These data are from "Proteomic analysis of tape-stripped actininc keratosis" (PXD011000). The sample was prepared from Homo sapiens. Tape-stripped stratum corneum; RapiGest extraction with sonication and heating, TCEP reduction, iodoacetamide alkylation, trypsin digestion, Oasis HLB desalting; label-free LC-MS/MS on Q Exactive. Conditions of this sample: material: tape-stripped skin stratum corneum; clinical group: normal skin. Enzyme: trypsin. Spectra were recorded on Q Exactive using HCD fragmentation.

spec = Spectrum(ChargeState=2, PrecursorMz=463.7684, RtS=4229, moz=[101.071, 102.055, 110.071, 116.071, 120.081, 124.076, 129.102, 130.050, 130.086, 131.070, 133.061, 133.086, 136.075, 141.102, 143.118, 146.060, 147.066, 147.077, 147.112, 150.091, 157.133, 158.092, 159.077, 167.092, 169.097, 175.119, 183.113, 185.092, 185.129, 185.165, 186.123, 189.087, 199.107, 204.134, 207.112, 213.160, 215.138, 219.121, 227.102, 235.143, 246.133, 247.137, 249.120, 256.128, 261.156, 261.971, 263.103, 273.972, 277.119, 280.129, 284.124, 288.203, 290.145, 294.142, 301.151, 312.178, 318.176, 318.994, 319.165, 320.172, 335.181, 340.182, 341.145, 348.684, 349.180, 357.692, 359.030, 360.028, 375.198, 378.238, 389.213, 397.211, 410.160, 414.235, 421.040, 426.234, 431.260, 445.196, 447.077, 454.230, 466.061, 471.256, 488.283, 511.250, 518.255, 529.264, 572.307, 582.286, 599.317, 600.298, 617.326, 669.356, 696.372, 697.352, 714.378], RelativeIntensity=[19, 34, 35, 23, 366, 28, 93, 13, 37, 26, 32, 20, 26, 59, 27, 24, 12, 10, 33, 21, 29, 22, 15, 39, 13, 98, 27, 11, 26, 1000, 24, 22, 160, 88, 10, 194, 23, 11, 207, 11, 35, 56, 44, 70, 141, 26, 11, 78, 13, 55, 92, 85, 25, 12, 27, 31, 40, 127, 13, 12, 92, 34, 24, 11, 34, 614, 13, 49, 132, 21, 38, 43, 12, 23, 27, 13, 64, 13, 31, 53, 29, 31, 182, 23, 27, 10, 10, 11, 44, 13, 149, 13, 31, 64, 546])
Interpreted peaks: y1 147.11, y2 204.13, y3 318.18, y4 431.26, y5 617.33, y6 714.38, y6++ 357.69, y7++ 414.24, b2 213.16, y1-H2O 129.10, y1-NH3 130.09, y2-H2O 186.12, y3-NH3 301.15, y5-H2O 599.32, y5-NH3 600.30, y6-H2O 696.37, y6-NH3 697.35, y6-H2O++ 348.68, y6-NH3++ 349.18, a2 185.17, int(PE(+57.02)-CO) 256.13, int(PE(+57.02)) 284.12, int(IPE(+57.02)) 397.21, int(PE(+57.02)LN) 511.25
Rank 1: VIPE(+57.02)LNGK, probability 0.60; else anything else, probability 0.40